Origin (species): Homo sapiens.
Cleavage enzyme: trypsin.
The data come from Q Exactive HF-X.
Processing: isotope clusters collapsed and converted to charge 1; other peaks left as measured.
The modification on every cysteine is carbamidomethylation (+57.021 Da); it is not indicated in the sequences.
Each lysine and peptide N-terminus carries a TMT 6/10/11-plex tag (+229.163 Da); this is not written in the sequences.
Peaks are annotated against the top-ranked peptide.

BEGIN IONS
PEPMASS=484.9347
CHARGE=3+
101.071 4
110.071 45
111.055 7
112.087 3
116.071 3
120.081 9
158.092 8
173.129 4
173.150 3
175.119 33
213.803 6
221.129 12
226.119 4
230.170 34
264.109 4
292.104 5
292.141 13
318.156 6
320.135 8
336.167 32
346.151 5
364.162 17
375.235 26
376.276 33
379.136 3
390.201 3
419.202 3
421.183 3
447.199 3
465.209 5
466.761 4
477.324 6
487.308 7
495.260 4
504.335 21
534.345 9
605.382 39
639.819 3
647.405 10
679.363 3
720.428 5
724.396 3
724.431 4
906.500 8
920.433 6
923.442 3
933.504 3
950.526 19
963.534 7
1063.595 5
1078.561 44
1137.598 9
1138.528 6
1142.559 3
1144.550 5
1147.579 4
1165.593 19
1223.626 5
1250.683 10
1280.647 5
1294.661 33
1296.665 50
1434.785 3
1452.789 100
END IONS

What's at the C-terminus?
R = arginine.

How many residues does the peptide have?
8 residues.

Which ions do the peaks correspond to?
175.119 = y1 +R; 375.235 = y3 +SI; 1063.595 = y7; 390.201 = b1 +C; 963.534 = b4 +SEK; 1078.561 = b5 +D; 1165.593 = b6 +S; 158.092 = y1-NH3; 1147.579 = b6-H2O; 1137.598 = a6; 1452.789 = precursor; 112.087 = immonium R-NH3; 230.170 = whole tag

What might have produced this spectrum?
{"CSEKDSIR": "95%"}